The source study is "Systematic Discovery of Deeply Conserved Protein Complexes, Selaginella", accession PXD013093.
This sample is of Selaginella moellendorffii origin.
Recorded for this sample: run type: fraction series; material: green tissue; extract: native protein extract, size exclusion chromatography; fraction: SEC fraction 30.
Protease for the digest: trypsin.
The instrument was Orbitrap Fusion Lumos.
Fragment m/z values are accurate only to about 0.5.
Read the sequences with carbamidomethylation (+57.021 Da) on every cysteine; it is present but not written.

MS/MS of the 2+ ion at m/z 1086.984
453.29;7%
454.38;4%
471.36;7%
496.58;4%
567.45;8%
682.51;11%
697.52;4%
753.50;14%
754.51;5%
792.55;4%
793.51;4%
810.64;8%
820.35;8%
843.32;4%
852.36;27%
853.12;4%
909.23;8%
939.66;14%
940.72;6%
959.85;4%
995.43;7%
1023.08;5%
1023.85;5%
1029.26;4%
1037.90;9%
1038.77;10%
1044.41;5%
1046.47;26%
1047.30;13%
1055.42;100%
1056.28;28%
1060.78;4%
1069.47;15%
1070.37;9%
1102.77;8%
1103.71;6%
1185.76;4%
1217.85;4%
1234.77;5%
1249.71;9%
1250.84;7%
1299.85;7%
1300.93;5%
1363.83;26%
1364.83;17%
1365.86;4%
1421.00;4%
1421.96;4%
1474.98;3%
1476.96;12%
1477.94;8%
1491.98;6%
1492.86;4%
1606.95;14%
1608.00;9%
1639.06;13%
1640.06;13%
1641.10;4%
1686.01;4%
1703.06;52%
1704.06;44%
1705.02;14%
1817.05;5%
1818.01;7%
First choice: SPATNPELNM[+15.9949]YWADATM[+15.9949]TK
Estimated confidence: 99%
Formula: C93H141N23O33S2 | Share of listed intensity explained: 52% | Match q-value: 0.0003 | Precursor neutral mass: 2171.953 Da
Ion assignments:
y14	1703.06
y14+i	1704.06
y14(2+)	852.36
y11	1363.83
y11+i	1364.83
y7	753.50
b14	1606.95
y8	939.66
y12	1476.96
y6	682.51
b14+i	1608.00
y10	1249.71
y9	1102.77
y5	567.45
b8	810.64
y15(2+)	909.23
y12+i	1477.94
b5	471.36
y15+i	1818.01
y10+i	1250.84
y8+i	940.72
y9+i	1103.71
b13	1491.98
y15	1817.05
b11	1234.77
y7+i	754.51
y4	496.58
y14-NH3	1686.01
b11-NH3	1217.85
b8-H2O	792.55
y16(2+)	959.85
b7	697.52
b13+i	1492.86
b13-NH3	1474.98